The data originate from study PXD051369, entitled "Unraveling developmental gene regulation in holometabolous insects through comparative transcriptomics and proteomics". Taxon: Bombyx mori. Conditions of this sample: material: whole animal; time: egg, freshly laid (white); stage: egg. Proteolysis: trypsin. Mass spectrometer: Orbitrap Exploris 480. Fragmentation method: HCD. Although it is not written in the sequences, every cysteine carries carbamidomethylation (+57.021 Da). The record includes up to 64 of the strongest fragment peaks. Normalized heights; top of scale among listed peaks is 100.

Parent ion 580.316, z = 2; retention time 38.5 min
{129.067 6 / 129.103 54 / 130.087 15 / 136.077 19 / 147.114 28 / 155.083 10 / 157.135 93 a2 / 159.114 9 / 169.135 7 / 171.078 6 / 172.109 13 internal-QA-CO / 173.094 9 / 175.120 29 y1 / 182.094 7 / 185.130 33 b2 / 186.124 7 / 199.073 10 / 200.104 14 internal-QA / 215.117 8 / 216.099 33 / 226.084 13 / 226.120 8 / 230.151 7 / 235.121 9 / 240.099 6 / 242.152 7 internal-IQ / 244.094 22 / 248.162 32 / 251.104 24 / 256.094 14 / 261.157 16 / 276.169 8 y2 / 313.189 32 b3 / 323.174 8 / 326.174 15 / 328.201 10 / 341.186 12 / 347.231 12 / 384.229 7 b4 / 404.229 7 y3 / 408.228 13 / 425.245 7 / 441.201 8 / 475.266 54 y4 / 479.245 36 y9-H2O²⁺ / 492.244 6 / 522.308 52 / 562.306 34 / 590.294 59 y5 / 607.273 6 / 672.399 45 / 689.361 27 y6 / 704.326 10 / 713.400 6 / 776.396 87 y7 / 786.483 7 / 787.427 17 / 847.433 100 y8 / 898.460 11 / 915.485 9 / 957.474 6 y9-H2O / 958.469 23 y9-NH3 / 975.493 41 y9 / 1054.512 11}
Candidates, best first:
1. AIQASVDAQTR	high
PTMs: none | Chemical formula: C47H82N16O18 | Calculated mass: 1158.5993 Da | Bond coverage: 9 of 10 | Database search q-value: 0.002 | Source protein: Multifunctional fusion protein (101741966, A0A8R1WLM8) | Position in protein: 105-115 | Precursor neutral mass: 1158.617 Da